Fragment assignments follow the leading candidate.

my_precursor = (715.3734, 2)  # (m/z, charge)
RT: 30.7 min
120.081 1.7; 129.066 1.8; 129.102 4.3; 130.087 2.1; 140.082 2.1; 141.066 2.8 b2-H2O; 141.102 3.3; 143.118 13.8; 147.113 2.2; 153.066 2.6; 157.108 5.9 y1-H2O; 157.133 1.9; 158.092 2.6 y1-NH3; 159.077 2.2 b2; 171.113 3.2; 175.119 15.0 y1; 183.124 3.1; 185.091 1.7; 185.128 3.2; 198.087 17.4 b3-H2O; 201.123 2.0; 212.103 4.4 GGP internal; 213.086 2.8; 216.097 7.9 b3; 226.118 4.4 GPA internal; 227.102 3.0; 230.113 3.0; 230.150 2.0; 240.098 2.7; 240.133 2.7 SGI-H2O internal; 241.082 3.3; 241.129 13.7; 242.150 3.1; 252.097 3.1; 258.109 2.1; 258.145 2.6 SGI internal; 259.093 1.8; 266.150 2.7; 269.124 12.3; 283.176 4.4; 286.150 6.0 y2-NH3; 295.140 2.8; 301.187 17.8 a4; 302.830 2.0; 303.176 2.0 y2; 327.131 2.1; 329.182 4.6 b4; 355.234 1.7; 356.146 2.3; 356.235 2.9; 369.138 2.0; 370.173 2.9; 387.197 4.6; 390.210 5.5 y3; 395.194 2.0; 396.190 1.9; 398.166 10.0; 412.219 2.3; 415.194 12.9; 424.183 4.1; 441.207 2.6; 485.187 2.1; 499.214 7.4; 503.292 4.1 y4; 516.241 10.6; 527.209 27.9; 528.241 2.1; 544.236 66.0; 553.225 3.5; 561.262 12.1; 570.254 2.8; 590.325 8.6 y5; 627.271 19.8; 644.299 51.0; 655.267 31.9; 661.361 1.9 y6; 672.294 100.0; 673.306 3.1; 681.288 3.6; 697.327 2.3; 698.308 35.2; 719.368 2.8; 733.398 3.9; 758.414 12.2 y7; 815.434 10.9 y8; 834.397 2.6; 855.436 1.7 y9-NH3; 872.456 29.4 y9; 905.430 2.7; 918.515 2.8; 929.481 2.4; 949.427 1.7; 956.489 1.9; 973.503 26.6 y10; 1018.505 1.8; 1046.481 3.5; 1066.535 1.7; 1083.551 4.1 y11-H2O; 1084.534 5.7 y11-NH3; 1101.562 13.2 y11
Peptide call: ASGIQTGGPASLSQR
Confidence: 99%
Close rivals: none
Precursor error: +0.1 ppm
Bond coverage: 13 of 14
Organism: Proteus mirabilis
Neutral mass: 1428.732 Da

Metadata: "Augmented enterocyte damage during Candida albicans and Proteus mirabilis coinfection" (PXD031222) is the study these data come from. Species listed for the study: Candida albicans and Proteus mirabilis HI4320. Recorded for this sample: strain: HI4320; medium: KBM cell culture medium; treatment: none (unconditioned medium); time: 5 h. Digestion was done with trypsin. Instrument: Q Exactive HF.